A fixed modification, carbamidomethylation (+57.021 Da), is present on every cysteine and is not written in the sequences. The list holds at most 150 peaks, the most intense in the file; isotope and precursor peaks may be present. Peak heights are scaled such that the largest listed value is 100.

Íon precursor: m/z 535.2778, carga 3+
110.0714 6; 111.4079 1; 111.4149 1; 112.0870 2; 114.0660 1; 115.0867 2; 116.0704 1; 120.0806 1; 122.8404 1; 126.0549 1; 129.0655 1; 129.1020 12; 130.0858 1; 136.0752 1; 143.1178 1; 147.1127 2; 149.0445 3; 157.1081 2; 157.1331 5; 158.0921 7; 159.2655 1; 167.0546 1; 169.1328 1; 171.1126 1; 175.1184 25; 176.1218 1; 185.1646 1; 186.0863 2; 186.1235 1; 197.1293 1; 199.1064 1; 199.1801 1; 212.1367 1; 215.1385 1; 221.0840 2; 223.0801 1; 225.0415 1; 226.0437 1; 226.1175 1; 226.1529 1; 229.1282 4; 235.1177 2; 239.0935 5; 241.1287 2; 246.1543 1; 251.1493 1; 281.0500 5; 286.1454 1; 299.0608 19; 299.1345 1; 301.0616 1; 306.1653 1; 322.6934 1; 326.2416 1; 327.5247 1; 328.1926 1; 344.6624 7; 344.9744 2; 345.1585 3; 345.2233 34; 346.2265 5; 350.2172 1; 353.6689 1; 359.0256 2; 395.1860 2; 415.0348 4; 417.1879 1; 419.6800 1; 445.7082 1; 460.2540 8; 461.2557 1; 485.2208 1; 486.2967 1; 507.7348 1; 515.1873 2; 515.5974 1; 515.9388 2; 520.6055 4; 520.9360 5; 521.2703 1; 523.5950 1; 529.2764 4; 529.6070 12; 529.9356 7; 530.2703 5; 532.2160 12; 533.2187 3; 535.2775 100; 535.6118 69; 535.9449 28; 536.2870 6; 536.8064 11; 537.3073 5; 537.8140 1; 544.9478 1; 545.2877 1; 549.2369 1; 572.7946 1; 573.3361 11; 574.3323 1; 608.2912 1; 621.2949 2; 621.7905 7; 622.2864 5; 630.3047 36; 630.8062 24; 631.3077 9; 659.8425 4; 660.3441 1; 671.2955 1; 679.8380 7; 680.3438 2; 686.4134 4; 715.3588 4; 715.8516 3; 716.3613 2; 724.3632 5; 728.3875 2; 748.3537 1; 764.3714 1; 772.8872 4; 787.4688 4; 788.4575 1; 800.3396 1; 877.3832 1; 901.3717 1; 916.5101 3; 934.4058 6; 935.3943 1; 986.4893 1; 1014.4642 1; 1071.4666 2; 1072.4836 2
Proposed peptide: REMDRETLIDVAR
Reliability: 99%
Chemical formula: C65H114N22O23S; Share of listed intensity explained: 72%; Neutral mass: 1602.812 Da; Residues the ladder does not order: none
Fragment assignments: [(112.0870, "immonium R-NH3"), (143.1178, "internal-VA-CO"), (157.1081, "y1-H2O"), (158.0921, "y1-NH3"), (171.1126, "internal-VA"), (175.1184, "y1"), (176.1218, "y1 isotope"), (197.1293, "internal-TL-H2O"), (215.1385, "internal-TL"), (229.1282, "y2-NH3"), (246.1543, "y2"), (286.1454, "b2"), (328.1926, "y3-NH3"), (344.6624, "b5++"), (345.2233, "y3"), (346.2265, "y3 isotope"), (417.1879, "b3"), (460.2540, "y4"), (461.2557, "y4 isotope"), (507.7348, "b8-NH3++"), (515.1873, "b4-NH3"), (529.2764, "prec-H2O+++"), (529.6070, "prec-NH3+++"), (532.2160, "b4"), (533.2187, "b4 isotope"), (535.2775, "prec+++"), (535.6118, "prec+++ isotope"), (535.9449, "prec+++ 2nd isotope"), (572.7946, "b9++"), (573.3361, "y5"), (621.2949, "b10-H2O++"), (621.7905, "b10-NH3++"), (622.2864, "b10-NH3++ isotope"), (630.3047, "b10++"), (630.8062, "b10++ isotope"), (631.3077, "b10++ 2nd isotope"), (659.8425, "y11++"), (660.3441, "y11++ isotope"), (671.2955, "b5-NH3"), (679.8380, "b11++"), (680.3438, "b11++ isotope"), (686.4134, "y6"), (715.3588, "b12++"), (715.8516, "y12-NH3++"), (724.3632, "y12++"), (787.4688, "y7"), (800.3396, "b6-NH3"), (901.3717, "b7-NH3"), (916.5101, "y8"), (1014.4642, "b8-NH3")]

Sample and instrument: Taxonomy: Homo sapiens. The method of fragmentation was HCD.